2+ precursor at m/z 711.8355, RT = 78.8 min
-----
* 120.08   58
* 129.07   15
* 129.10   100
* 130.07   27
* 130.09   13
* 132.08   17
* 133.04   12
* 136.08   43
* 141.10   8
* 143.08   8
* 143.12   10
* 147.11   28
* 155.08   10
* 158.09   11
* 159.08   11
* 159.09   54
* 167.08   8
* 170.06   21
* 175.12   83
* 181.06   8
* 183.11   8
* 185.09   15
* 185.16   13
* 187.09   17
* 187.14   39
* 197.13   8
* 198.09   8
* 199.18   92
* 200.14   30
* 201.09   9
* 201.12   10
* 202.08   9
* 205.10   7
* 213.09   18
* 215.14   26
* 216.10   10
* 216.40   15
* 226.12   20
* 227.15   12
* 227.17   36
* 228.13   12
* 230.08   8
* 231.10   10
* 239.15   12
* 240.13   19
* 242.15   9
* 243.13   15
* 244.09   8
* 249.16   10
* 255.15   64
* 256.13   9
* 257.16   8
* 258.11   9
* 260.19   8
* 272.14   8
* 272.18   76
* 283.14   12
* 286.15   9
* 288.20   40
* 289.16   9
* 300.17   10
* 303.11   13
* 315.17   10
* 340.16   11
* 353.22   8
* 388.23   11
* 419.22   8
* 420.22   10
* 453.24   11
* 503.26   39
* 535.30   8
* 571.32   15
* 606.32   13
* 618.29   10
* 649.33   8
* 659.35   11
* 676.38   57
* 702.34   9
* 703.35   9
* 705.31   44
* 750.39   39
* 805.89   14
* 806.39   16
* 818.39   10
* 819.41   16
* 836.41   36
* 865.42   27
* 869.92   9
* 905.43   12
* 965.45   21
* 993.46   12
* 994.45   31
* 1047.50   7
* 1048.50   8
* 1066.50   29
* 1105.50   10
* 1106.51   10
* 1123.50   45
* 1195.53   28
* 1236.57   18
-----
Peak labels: 175.12 y1, 289.16 y2, 388.23 y3, 535.30 y4, 750.39 y6, 865.42 y7, 994.45 y8, 1123.50 y9, 1236.57 y10, 300.17 b2, 158.09 y1-NH3, 272.18 a2, 120.08 immonium F, 159.09 immonium W
Putative IDs:
1. WLEEDSQFVNR, probability 99%
Modified residues: none
Formula: C63H91N17O21
Precursor error: -0.8 ppm
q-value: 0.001
From protein: NmrA-like domain-containing protein (KXV57_004540, A0A229XS45)
Residues: 293-303
Residues the ladder does not order: S6-Q7

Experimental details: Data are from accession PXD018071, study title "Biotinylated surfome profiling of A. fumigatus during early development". Source species: Aspergillus fumigatus CEA10. Conditions of this sample: strain: CEA10; extract: SDS buffer extract. Proteins were proteolysed with trypsin. The spectra were recorded on Q Exactive HF.